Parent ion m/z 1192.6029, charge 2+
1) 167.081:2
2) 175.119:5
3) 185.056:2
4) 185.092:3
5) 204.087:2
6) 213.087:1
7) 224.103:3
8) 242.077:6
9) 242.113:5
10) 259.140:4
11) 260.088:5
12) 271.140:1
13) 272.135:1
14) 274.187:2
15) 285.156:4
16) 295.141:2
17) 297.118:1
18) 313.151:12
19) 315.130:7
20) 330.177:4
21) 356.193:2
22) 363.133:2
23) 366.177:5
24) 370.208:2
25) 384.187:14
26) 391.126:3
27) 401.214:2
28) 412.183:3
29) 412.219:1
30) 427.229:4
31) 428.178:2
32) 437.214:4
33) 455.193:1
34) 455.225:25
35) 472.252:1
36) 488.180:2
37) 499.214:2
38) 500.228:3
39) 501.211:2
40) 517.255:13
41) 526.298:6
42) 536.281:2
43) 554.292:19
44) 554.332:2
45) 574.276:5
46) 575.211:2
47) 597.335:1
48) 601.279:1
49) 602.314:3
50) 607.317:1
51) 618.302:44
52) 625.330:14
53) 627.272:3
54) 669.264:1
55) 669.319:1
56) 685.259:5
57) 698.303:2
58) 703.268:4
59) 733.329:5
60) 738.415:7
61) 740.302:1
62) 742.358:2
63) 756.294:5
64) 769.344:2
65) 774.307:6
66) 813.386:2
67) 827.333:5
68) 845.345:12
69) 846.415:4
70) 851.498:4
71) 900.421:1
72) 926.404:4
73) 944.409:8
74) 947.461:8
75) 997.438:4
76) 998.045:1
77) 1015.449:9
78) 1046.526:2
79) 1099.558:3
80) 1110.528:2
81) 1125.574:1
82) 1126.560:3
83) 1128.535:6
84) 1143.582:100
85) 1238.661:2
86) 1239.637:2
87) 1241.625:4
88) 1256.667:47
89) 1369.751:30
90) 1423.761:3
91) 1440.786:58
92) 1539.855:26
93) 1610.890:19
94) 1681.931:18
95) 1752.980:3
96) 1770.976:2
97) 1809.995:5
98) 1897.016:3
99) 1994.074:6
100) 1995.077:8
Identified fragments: 175.119 [y1 +R]; 517.255 [y4 +PMN]; 618.302 [y5 +T]; 733.329 [y6 +D]; 846.415 [y7 +L]; 947.461 [y8 +T]; 1046.526 [y9 +V]; 1143.582 [y10 +P]; 1256.667 [y11 +L]; 1369.751 [y12 +I]; 1440.786 [y13 +A]; 1539.855 [y14 +V]; 1610.890 [y15 +A]; 1681.931 [y16 +A]; 1752.980 [y17 +A]; 1809.995 [y18 +G]; 1897.016 [y19 +S]; 1994.074 [y20 +P]; 260.088 [b3 +N(deam)SG]; 391.126 [b4 +M]; 488.180 [b5 +P]; 575.211 [b6 +S]; 703.268 [b8 +GA]; 774.307 [b9 +A]; 845.345 [b10 +A]; 944.409 [b11 +V]; 1015.449 [b12 +A]; 1128.535 [b13 +I]; 1241.625 [b14 +L]; 272.135 [y2-NH3]; 500.228 [y4-NH3]; 601.279 [y5-NH3]; 1125.574 [y10-H2O]; 1126.560 [y10-NH3]; 1238.661 [y11-H2O]; 1239.637 [y11-NH3]; 1423.761 [y13-NH3]; 185.056 [b2-H2O]; 242.077 [b3-H2O]; 685.259 [b8-H2O]; 756.294 [b9-H2O]; 827.333 [b10-H2O]; 926.404 [b11-H2O]; 997.438 [b12-H2O]; 1110.528 [b13-H2O]; 363.133 [a4]; 167.081 [PS-H2O internal]; 185.092 [PS internal]; 224.103 [PSG-H2O internal]; 242.113 [PSG internal]; 271.140 [GAAA internal]; 313.151 [PSGA internal]; 384.187 [PSGAA internal]; 455.225 [PSGAAA internal]; 1995.077 [y20 13C]
ID: N(deam)SGMPSGAAAVAILPVTLDTPMNR
Probability correct: 0.99
Elemental formula: C101H170N28O34S2; Monoisotopic mass: 2383.1876 Da; Mass error: +1.5 ppm; Explained intensity: 80%; Bond coverage: 19 of 23; Observed mass: 2383.191 Da

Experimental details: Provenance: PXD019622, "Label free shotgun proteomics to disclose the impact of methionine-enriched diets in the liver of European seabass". Material from Dicentrarchus labrax was analysed. Sample conditions: material: liver; time: 85 days of feeding. Digestion protease: trypsin. The data come from Q Exactive.